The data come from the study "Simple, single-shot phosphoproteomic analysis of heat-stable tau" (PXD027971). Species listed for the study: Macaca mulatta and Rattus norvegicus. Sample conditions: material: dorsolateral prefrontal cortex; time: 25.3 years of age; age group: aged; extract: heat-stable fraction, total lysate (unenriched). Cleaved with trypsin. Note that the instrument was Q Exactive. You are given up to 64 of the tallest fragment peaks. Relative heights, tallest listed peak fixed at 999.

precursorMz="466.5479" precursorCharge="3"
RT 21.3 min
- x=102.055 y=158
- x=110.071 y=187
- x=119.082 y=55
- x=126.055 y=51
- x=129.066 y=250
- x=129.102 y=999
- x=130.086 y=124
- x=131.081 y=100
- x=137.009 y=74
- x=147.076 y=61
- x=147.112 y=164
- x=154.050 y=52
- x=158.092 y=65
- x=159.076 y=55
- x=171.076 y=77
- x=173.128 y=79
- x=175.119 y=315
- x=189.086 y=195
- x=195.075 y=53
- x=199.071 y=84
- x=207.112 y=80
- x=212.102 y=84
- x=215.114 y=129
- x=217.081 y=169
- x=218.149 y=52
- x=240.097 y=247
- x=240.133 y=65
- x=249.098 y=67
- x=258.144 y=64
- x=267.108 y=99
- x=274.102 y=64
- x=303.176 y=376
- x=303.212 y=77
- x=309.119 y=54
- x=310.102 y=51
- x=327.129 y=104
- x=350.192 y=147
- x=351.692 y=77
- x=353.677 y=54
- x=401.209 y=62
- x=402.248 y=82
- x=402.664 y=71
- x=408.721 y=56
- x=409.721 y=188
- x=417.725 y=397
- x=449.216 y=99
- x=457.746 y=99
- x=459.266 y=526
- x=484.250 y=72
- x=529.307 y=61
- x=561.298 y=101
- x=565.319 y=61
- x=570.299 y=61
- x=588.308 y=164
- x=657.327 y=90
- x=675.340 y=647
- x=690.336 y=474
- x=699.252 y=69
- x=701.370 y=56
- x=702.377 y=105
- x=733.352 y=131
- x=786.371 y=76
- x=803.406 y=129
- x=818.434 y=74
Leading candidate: SEEHTDSKEHAK
Confidence: probable
Elemental formula: C56H88N18O24
Theoretical neutral mass: 1396.6219 Da
Mass error: -0.0 ppm
Share of listed intensity explained: 26%
Bond coverage: 5 of 11
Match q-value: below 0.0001
Identified fragments:
- x=102.055 y=158 "immonium E"
- x=110.071 y=187 "immonium H"
- x=119.082 y=55 "none"
- x=126.055 y=51 "none"
- x=129.066 y=250 "none"
- x=129.102 y=999 "y1-H2O"
- x=130.086 y=124 "y1-NH3"
- x=131.081 y=100 "none"
- x=137.009 y=74 "none"
- x=147.076 y=61 "none"
- x=147.112 y=164 "y1"
- x=154.050 y=52 "none"
- x=158.092 y=65 "none"
- x=159.076 y=55 "none"
- x=171.076 y=77 "none"
- x=173.128 y=79 "none"
- x=175.119 y=315 "none"
- x=189.086 y=195 "a2"
- x=195.075 y=53 "none"
- x=199.071 y=84 "b2-H2O"
- x=207.112 y=80 "none"
- x=212.102 y=84 "none"
- x=215.114 y=129 "none"
- x=217.081 y=169 "b2"
- x=218.149 y=52 "y2"
- x=240.097 y=247 "none"
- x=240.133 y=65 "none"
- x=249.098 y=67 "none"
- x=258.144 y=64 "none"
- x=267.108 y=99 "none"
- x=274.102 y=64 "none"
- x=303.176 y=376 "none"
- x=303.212 y=77 "none"
- x=309.119 y=54 "none"
- x=310.102 y=51 "none"
- x=327.129 y=104 "none"
- x=350.192 y=147 "y6 2+"
- x=351.692 y=77 "none"
- x=353.677 y=54 "none"
- x=401.209 y=62 "none"
- x=402.248 y=82 "none"
- x=402.664 y=71 "none"
- x=408.721 y=56 "none"
- x=409.721 y=188 "none"
- x=417.725 y=397 "none"
- x=449.216 y=99 "none"
- x=457.746 y=99 "none"
- x=459.266 y=526 "none"
- x=484.250 y=72 "y4"
- x=529.307 y=61 "none"
- x=561.298 y=101 "none"
- x=565.319 y=61 "none"
- x=570.299 y=61 "none"
- x=588.308 y=164 "none"
- x=657.327 y=90 "none"
- x=675.340 y=647 "none"
- x=690.336 y=474 "none"
- x=699.252 y=69 "b6"
- x=701.370 y=56 "none"
- x=702.377 y=105 "none"
- x=733.352 y=131 "none"
- x=786.371 y=76 "none"
- x=803.406 y=129 "none"
- x=818.434 y=74 "none"